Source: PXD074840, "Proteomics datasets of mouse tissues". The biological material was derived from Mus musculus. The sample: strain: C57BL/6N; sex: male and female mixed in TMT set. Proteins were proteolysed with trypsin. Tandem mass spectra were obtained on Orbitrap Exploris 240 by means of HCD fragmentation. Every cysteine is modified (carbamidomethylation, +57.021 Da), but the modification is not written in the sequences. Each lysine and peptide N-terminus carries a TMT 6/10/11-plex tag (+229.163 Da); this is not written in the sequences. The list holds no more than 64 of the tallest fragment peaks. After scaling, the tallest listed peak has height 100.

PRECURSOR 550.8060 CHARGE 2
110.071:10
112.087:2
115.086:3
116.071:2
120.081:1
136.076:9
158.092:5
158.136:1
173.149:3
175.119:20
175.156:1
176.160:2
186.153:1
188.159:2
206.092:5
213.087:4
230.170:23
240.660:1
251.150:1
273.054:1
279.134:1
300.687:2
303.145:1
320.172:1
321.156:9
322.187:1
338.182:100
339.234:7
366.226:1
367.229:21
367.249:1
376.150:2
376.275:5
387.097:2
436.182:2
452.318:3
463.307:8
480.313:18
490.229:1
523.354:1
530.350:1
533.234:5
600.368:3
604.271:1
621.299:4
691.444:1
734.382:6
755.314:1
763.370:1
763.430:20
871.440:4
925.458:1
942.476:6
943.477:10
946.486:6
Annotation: 175.119 = y1 +R, 338.182 = y2 +Y, 621.299 = y5 +APD, 734.382 = y6 +L, 367.229 = b1 +H, 480.313 = b2 +L, 763.430 = b5 +APD, 158.092 = y1-NH3, 320.172 = y2-H2O, 321.156 = y2-NH3, 436.182 = y3-NH3, 533.234 = y4-NH3, 604.271 = y5-NH3, 339.234 = a1, 452.318 = a2, 523.354 = a3, 213.087 = int(PD), 376.150 = int(PDY), 110.071 = immonium H, 112.087 = immonium R-NH3, 136.076 = immonium Y, 230.170 = intact tag
Putative peptide: HLAPDYR, probability 80%